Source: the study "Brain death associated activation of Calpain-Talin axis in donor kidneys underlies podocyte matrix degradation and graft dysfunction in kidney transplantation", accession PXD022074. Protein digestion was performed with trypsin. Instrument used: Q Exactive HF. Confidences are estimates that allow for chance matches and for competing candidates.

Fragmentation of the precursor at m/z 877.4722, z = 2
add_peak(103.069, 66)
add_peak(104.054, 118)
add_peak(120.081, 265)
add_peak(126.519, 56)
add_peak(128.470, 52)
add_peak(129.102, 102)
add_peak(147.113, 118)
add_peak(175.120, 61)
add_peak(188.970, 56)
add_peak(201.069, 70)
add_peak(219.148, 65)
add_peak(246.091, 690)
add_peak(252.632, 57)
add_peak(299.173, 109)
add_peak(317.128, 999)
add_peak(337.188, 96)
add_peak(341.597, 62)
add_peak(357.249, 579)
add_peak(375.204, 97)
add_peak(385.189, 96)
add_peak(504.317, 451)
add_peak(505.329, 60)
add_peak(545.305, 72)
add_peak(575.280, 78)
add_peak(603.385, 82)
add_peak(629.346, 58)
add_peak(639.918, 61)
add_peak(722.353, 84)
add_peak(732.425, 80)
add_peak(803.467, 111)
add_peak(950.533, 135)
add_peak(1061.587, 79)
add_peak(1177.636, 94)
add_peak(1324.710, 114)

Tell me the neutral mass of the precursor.
1752.930 Da. Working: subtract the proton mass 1.00728 from the m/z, then multiply by 2.

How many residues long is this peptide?
The peptide has 15 residues.

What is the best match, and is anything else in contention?
MNALFVQFAEVFPLK
Reliability: confident, 99%

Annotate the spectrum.
imm. M = 104.054, imm. F = 120.081, y1-H2O = 129.102, y1 = 147.113, b2 = 246.091, internal-NAL = 299.173, b3 = 317.128, y3 = 357.249, internal-FVQ = 375.204, y4 = 504.317, y5 = 603.385, y6 = 732.425, y7 = 803.467, y8 = 950.533

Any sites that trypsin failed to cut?
No.

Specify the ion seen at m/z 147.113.
That peak, m/z 147.113, is y1: the last residue (K), charge 1+.

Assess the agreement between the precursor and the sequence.
The calculated m/z equals 877.4709; accordingly, the error equals +1.5 ppm.